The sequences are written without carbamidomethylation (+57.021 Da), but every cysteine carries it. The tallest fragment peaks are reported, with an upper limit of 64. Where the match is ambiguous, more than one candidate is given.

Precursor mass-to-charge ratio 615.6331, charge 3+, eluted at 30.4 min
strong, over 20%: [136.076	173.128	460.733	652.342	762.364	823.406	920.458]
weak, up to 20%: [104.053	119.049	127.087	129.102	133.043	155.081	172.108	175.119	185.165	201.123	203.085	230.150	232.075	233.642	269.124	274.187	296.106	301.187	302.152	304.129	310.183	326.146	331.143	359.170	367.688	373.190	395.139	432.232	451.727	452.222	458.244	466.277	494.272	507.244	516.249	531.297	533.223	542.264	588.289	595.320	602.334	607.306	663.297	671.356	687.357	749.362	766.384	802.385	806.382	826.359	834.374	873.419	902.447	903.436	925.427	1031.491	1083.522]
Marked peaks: 104.053 (Imm-M), 127.087 (int PG-CO), 133.043 (Imm-C(cam)), 136.076 (Imm-Y), 155.081 (int PG), 175.119 (y1), 203.085 (int AM), 230.150 (b2), 232.075 (int AC), 269.124 (int PGN), 274.187 (y2), 301.187 (b3), 302.152 (int AMV), 326.146 (int PGNG), 331.143 (int VAC), 373.190 (int AMVA), 395.139 (int ACY), 432.232 (b4), 451.727 (y9-H2O^2), 452.222 (y9-NH3^2), 460.733 (y9^2), 494.272 (y4), 531.297 (b5), 542.264 (y10^2), 595.320 (y5), 602.334 (b6), 652.342 (y6), 749.362 (y7-NH3), 762.364 (b7), 766.384 (y7), 806.382 (y8-NH3), 823.406 (y8), 902.447 (y9-H2O), 903.436 (y9-NH3), 920.458 (y9), 925.427 (b8), 1083.522 (y10)
Hits:
* TKAMVACYPGNGTGYVR [confident]
Modifications: only the fixed ones | Intensity explained: 77% | Bond coverage: 14 of 16 | Protein: Egl nine homolog 1 (EGLN1, Q9GZT9) | Position in protein: 296-312 | Protein's organism: Homo sapiens | Observed mass: 1843.877 Da

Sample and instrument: This one is from Homo sapiens. Sample conditions: strain: HEK293T; medium: DMEM with 10% fetal calf serum and 2 mM glutamine; method: Q Exactive, HCD, label-free. Protease for the digest: trypsin. Fragment ions were generated by HCD.